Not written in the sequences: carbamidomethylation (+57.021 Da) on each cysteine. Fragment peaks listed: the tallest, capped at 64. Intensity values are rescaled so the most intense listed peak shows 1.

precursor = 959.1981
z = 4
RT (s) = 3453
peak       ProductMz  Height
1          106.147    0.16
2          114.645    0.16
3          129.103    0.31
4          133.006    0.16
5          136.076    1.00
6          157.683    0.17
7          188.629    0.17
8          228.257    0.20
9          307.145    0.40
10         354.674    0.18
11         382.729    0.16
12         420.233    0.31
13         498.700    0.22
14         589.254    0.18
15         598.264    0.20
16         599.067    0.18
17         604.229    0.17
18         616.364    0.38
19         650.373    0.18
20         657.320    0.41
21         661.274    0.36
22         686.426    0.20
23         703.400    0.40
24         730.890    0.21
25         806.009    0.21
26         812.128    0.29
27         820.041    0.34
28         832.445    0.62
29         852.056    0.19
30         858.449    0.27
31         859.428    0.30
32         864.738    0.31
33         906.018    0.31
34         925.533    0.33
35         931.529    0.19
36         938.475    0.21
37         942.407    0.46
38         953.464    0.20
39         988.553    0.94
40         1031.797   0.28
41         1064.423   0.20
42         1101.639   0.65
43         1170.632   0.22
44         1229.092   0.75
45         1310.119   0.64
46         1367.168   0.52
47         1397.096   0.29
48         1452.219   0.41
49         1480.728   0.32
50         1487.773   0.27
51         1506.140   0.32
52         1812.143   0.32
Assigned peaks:
- y2 +CK, 307.15
- y3 +I, 420.23
- y1-H2O, 129.10
- y13-H2O, 1487.77
- b11-NH3^2, 598.26
- imm Y, 136.08
Best candidate: CKESDSPHAVTVYMLEPHSCQYILGVESPVICK
ID confidence: low
Neutral mass: 3832.763 Da

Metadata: Sample origin: Homo sapiens. Cleaved with trypsin. Fragmented using HCD.